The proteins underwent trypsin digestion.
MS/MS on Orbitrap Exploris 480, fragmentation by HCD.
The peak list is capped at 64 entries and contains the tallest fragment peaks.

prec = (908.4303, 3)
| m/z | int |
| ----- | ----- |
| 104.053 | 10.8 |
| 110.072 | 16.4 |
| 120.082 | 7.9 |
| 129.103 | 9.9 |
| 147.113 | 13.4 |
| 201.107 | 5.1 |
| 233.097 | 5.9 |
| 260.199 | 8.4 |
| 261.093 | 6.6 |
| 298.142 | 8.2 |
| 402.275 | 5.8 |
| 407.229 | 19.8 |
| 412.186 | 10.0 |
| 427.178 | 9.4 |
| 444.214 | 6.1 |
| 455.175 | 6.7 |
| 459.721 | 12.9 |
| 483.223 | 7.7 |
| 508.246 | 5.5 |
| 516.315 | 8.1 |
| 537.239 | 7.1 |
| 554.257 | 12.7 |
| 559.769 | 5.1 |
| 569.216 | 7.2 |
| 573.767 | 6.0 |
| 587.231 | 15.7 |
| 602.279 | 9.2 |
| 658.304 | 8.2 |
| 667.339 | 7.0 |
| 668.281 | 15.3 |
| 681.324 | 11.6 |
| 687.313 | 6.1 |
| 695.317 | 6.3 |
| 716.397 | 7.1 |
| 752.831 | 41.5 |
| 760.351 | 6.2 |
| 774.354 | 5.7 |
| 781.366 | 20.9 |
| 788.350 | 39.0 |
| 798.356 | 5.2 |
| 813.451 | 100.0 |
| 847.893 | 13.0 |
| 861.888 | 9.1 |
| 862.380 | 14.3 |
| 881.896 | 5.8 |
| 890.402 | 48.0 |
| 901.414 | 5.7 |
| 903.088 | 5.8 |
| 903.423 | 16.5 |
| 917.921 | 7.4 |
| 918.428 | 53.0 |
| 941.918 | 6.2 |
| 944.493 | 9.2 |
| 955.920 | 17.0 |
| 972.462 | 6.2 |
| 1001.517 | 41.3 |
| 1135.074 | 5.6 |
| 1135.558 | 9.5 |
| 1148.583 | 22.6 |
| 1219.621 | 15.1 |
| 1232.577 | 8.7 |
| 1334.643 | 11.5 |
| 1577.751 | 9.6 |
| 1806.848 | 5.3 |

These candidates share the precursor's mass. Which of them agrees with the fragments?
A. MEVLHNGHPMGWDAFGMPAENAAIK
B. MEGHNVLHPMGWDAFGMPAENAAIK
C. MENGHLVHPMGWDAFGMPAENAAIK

B. Matches among the b and y ions: 27 for A, 30 for B and 28 for C.

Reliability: 99%
Annotated peaks: 147.113 (y1) | 260.199 (y2) | 402.275 (y4) | 516.315 (y5) | 716.397 (y7) | 813.451 (y8) | 407.229 (y8++) | 944.493 (y9) | 1001.517 (y10) | 1148.583 (y11) | 1219.621 (y12) | 1334.643 (y13) | 1577.751 (y15) | 903.423 (y17++) | 1135.074 (y21++) | 261.093 (b2) | 455.175 (b4) | 569.216 (b5) | 668.281 (b6) | 781.366 (b7) | 918.428 (b8) | 459.721 (b8++) | 508.246 (b9++) | 573.767 (b10++) | 602.279 (b11++) | 695.317 (b12++) | 752.831 (b13++) | 788.350 (b14++) | 861.888 (b15++) | 890.402 (b16++) | 955.920 (b17++) | 129.103 (y1-H2O) | 901.414 (b8-NH3) | 881.896 (b16-NH3++) | 233.097 (a2) | 427.178 (a4) | 298.142 (internal PAE) | 412.186 (internal PAEN) | 483.223 (internal PAENA) | 554.257 (internal PAENAA) | 587.231 (internal PMGWD) | 104.053 (imm. M) | 110.072 (imm. H) | 120.082 (imm. F)